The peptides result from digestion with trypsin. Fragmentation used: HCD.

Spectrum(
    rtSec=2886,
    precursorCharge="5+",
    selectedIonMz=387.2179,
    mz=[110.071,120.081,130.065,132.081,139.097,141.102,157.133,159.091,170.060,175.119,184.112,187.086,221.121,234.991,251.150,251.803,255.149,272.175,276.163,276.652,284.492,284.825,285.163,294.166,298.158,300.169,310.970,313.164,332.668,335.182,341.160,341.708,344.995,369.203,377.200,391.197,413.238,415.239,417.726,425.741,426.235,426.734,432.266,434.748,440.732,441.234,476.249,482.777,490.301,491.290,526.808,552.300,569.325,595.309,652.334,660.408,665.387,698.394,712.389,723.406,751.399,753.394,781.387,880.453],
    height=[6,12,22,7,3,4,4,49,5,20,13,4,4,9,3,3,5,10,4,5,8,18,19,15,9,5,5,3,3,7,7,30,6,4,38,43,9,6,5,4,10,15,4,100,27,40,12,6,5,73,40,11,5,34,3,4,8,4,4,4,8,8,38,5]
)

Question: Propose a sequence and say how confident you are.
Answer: RHFPGWVALWLHTRR [very strong]

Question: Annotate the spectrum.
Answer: 110.071 H immonium | 120.081 F immonium | 159.091 W immonium | 175.119 y(1) | 221.121 b(3)++ | 251.150 int. LH | 272.175 int. LW-CO | 276.163 y(4)-H2O++ | 276.652 y(4)-NH3++ | 285.163 y(4)++ | 294.166 b(2) | 298.158 b(5)++ | 300.169 int. LW | 341.160 int. PGW | 341.708 y(5)++ | 391.197 b(6)++ | 413.238 a(3) | 415.239 y(3)-NH3 | 425.741 y(6)-H2O++ | 426.235 y(6)-NH3++ | 432.266 y(3) | 434.748 y(6)++ | 440.732 b(7)++ | 441.234 b(3) | 476.249 b(8)++ | 482.777 y(7)-NH3++ | 491.290 y(7)++ | 526.808 y(8)++ | 552.300 y(4)-NH3 | 569.325 y(4) | 595.309 b(5) | 665.387 y(5)-NH3 | 753.394 a(6) | 781.387 b(6) | 880.453 b(7)

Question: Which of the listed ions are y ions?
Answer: y1, y3, y4, y5, y6, y7 and y8.

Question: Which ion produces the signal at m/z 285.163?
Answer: It is y(4)++ at m/z 285.163: the last 4 residues (HTRR), charge 2+.

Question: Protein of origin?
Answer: DNA-binding protein REPIN1 (REPIN1, Q9BWE0), residues 64 to 78.